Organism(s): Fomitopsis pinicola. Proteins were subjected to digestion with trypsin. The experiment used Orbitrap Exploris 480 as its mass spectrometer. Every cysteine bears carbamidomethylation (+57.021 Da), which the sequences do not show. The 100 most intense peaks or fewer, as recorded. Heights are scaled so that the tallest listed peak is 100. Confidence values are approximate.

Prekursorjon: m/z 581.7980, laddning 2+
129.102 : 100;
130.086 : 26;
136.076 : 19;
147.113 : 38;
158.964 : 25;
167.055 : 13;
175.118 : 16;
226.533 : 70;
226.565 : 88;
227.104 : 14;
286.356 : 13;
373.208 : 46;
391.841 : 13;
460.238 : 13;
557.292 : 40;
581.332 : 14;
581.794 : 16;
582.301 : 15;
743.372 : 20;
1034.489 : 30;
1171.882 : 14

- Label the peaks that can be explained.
  y1 = 147.11, y3 = 373.21, y4 = 460.24, y5 = 557.29, y6 = 743.37, y8 = 1034.49, y1-H2O = 129.10, y1-NH3 = 130.09, prec²⁺ = 581.79, imm. Y = 136.08

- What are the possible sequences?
  KYQWPSPEK
Probability correct: 0.99
Could also be: n/a